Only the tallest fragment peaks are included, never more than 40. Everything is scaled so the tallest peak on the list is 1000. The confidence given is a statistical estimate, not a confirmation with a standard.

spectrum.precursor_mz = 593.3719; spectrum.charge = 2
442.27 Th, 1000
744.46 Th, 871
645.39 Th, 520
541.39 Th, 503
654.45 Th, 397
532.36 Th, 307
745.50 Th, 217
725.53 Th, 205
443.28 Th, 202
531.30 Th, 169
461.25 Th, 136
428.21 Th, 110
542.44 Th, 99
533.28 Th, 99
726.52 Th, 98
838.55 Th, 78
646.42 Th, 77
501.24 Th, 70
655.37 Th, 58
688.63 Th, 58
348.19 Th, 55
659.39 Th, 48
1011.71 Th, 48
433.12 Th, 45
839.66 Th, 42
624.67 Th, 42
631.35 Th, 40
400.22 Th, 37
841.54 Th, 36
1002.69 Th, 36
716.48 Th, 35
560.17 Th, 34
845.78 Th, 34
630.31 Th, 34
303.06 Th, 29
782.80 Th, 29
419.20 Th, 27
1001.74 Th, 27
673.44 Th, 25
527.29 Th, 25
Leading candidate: AIYLALVPGIR
Reliability: almost certain, 99%
Modifications: none | Formula: C57H96N14O13 | Monoisotopic mass: 1184.7281 Da | Error: +0.9 ppm | Explained intensity: 82% | Cleavages seen: 8 of 10 | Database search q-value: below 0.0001 | From protein: Transcriptional regulator (H641_04921, U1FCQ3) | Position in protein: 114-124 | Taxon: Cutibacterium granulosum | Precursor neutral mass: 1184.729 Da | Residues the ladder does not order: A1-I2, G9-I10
Peak annotations:
b3: 348.19
y4: 442.27
b4: 461.25
b5: 532.36
b5+i: 533.28
y5: 541.39
y5+i: 542.44
b6: 645.39
b6+i: 646.42
y6: 654.45
y6+i: 655.37
a7: 716.48
y7: 725.53
y7+i: 726.52
b7: 744.46
b7+i: 745.50
y8: 838.55
y8+i: 839.66
b8: 841.54
y9: 1001.74
b10: 1011.71

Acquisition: The sample was sourced from Cutibacterium granulosum DSM 20700. Digestion protease: trypsin. These are CID spectra acquired on Orbitrap Fusion Lumos. Fragment m/z values are accurate only to about 0.5.